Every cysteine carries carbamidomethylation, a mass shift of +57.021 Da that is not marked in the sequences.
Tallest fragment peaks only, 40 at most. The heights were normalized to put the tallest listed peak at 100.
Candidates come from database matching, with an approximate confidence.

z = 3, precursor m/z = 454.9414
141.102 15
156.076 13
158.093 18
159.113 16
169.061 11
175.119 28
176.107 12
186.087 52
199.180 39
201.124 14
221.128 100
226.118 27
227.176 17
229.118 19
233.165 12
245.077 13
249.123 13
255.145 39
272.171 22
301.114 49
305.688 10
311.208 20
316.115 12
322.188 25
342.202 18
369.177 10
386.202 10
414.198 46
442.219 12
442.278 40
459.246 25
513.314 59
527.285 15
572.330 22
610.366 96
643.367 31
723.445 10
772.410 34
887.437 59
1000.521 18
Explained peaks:
  175.119 y1 +R
  272.171 y2 +P
  442.278 y4 +GI
  513.314 y5 +A
  610.366 y6 +P
  305.688 y6++
  723.445 y7 +I
  186.087 b2 +NA
  301.114 b3 +D
  414.198 b4 +I
  527.285 b5 +I
  255.145 y2-NH3
  169.061 b2-NH3
  158.093 a2
  386.202 a4
  199.180 int(II-CO)
  201.124 int(DI-CO)
  226.118 int(PAG)
  227.176 int(II)
  229.118 int(DI)
  342.202 int(DII)
Interpretation: NADIIIIPAGIPR (confidence 0.99)
Calculated mass: 1361.8031 Da; Explained intensity: 58%; Protein match: Malate dehydrogenase (MMYC01_208762, A0A175VPT8); Residues: 70-82; Species: Madurella mycetomatis; Residues whose order the peaks leave open: N1-A2, G10-I11
Probable second peptide in the scan: TFLLDEALHFR/3 at m/z 454.58, with b2 249.123, y2 322.188, y3 459.246, y4 572.330, y5 643.367, y6 772.410, y7 887.437, y8 1000.521

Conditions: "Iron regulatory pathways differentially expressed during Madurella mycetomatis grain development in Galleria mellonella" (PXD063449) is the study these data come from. The sample is from Madurella mycetomatis. Conditions of this sample: strain: MM55; material: mycelia; treatment: iron limitation; time: 7 days; medium: iron-deplete yeast nitrogen base with glucose and glutamine, pH 6.5; extract: SDS lysate, FASP tryptic digest. The peptides come from proteins digested with trypsin. Acquisition details: instrument Q Exactive, fragmentation HCD.